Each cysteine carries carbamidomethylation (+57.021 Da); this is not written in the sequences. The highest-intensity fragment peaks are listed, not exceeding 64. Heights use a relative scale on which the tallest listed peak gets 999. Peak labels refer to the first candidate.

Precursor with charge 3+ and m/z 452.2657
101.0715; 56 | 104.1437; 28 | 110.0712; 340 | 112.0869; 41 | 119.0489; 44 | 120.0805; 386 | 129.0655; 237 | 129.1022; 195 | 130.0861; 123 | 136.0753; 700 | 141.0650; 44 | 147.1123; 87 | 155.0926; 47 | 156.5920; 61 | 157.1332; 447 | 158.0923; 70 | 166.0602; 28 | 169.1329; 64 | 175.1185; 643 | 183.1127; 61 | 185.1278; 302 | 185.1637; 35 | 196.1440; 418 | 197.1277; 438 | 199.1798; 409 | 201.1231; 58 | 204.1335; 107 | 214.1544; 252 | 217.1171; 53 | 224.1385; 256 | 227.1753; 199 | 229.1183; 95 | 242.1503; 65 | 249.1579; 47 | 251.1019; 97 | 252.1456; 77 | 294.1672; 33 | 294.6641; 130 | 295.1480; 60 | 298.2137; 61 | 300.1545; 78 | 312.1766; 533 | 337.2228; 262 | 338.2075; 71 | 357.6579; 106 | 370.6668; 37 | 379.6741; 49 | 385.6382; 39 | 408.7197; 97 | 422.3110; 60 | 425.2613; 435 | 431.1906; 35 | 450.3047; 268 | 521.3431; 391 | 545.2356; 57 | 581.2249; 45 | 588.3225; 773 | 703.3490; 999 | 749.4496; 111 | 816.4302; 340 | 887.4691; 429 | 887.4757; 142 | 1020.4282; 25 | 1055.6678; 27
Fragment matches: y1 = 175.1185; y2 = 312.1766; y2 2+ = 156.5920; y3 = 425.2613; y4 = 588.3225; y4 2+ = 294.6641; y5 = 703.3490; y6 = 816.4302; y6 2+ = 408.7197; y7 = 887.4757; b2 = 242.1503; y1-NH3 = 158.0923; y2-H2O = 294.1672; y2-NH3 = 295.1480; b2-H2O = 224.1385; b3-H2O = 337.2228; b3-NH3 = 338.2075; b4-H2O = 450.3047; b5-H2O = 521.3431; b7-H2O = 749.4496; a1 = 101.0715; a2 = 214.1544; internal LA-CO = 157.1332; internal LA = 185.1278; internal LL-CO = 199.1798; internal LD-CO = 201.1231; internal LL = 227.1753; internal LD = 229.1183; internal LLA = 298.2137; internal ALD = 300.1545; imm H = 110.0712; imm R-NH3 = 112.0869; imm Y = 136.0753
Top candidate: QLLLALDYLHR
ID confidence: very strong
Modified residues: none | Error: -1.2 ppm | Explained intensity: 71% | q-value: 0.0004 | Protein: non-specific serine/threonine protein kinase (DASC09_020170, A0AAV5QIR7) | Measured neutral mass: 1353.775 Da

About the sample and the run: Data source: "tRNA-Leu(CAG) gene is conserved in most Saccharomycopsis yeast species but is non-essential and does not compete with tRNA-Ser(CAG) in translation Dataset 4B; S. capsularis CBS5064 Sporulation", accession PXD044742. Organism of origin: Saccharomycopsis capsularis. The study asks whether the conserved tRNA-Leu(CAG) gene of Saccharomycopsis yeasts causes CUG codons to be read as leucine as well as serine, particularly in meiosis and sporulation genes. This dataset holds shotgun proteomics of sporulating Saccharomycopsis capsularis strain CBS 5064 cultures, searched for CUG-site amino acid identity. The sample: strain: CBS 5064; material: cells; treatment: sporulation conditions; medium: YM agar; time: 24 days at 25 °C. Digestion: trypsin. MS used: Q Exactive. Fragment peaks have been charge-reduced to 1+ wherever their charge could be determined.